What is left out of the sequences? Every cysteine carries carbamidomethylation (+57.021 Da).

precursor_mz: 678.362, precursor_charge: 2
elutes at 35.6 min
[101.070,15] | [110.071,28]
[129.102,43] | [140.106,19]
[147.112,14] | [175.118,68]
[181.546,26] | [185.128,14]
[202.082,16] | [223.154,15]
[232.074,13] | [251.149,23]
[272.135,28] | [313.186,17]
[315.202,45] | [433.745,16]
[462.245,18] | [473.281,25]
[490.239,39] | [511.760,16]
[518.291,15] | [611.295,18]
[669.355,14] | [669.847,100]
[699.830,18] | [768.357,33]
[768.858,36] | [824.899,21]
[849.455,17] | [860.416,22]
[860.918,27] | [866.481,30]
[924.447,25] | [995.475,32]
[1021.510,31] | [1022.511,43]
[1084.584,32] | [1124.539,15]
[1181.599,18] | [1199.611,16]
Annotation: 101.070 is immonium Q, 175.118 is y1, 272.135 is b2, 433.745 is y7^2+, 462.245 is a4, 490.239 is b4, 669.355 is p-18^2+, 669.847 is p-17^2+, 849.455 is y7-17, 866.481 is y7, 1084.584 is y9, 1181.599 is b10, 1199.611 is y10
Possible peptides:
1. RDFAPPGQQK(+56.03)R	0.40
Measured neutral mass: 1354.709 Da

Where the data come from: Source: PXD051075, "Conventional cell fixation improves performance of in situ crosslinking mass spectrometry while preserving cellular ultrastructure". Species in the dataset: Escherichia coli and Homo sapiens. Conditions of this sample: strain: A549; material: cells; treatment: 4% formaldehyde fixation; dose: 1 mM labeling reagent; time: 30 min labeling; medium: Ham's F-12K with 10% FBS. Proteins were cut into peptides with trypsin. Instrument and fragmentation method: Orbitrap Eclipse, HCD.